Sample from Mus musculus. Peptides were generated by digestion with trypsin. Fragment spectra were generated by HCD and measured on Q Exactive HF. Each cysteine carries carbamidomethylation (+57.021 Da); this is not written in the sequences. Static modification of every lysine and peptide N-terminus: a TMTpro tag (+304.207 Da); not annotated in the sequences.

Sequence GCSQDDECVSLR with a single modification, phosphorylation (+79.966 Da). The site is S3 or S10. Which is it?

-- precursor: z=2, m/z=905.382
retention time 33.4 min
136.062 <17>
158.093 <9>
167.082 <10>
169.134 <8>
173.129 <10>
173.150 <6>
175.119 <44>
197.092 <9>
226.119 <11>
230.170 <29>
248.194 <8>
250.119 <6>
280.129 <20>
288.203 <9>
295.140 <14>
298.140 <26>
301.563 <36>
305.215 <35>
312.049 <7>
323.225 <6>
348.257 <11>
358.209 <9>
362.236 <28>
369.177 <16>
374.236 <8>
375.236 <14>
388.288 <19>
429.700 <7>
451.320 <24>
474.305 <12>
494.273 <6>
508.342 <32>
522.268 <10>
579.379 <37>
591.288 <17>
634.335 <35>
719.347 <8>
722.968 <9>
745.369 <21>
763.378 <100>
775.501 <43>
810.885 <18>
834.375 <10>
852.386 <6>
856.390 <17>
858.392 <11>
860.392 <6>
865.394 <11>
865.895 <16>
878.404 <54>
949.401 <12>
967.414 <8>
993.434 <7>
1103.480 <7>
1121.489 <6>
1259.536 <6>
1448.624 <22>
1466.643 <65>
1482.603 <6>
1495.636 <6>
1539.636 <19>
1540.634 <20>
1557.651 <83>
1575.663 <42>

It is on S3, making the peptide GCS(+79.97)QDDECVSLR. Supporting ion data: y5 at 634.335, y6 at 763.378 and y7 at 878.404. Fit: S3, not S10.

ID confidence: confident, 99%
Fragment assignments: 763.378 y6 | 878.404 y7 | 175.119 y1 | 305.215 tag ion | 634.335 y5 | 362.236 b1 | 745.369 y6-H2O | 856.390 p-H3PO4^2+ | 591.288 b3-H3PO4 | 375.236 y3 | 474.305 y4 | 949.401 b6-H3PO4 | 522.268 b2 | 834.375 b5-H3PO4 | 158.093 y1-NH3 | 288.203 y2 | 358.209 y3-NH3 | 719.347 b4-H3PO4 | 993.434 y8 | 1103.480 y9-H2O | 860.392 y7-H2O | 494.273 a2 | 1121.489 y9